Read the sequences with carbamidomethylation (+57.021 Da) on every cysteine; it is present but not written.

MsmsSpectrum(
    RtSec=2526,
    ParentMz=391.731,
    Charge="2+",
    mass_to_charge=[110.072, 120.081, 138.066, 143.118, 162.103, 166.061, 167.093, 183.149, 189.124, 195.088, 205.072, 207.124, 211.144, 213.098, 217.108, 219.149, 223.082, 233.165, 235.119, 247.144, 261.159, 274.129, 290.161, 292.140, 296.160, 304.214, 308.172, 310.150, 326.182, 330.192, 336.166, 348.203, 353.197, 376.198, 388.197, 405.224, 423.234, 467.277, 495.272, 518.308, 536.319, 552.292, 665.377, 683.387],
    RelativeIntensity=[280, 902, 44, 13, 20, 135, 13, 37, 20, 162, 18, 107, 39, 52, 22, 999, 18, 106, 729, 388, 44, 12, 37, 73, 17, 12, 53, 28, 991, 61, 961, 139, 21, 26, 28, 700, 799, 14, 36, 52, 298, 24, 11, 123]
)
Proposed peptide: VFIPHGL - 99%
Modified residues: none; Formula: C39H59N9O8; Monoisotopic mass: 781.4487 Da; Share of listed intensity explained: 81%; Bonds covered: 5 of 6; From protein: Hypoxanthine-guanine phosphoribosyltransferase (HPRT1, P00492); Protein positions: 35-41; Protein's organism: Homo sapiens; Order taken from the database: G6-L7
Ions assigned:
189.124	y2
326.182	y3
423.234	y4
536.319	y5
683.387	y6
247.144	b2
308.172	y3-H2O
405.224	y4-H2O
219.149	a2
167.093	int HG-CO
183.149	int IP-CO
195.088	int HG
207.124	int PH-CO
211.144	int IP
233.165	int FI-CO
235.119	int PH
261.159	int FI
292.140	int PHG
348.203	int IPH
495.272	int FIPH
110.072	imm(H)
120.081	imm(F)

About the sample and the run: The origin of the sample is Homo sapiens. MS2 fragmentation method: HCD.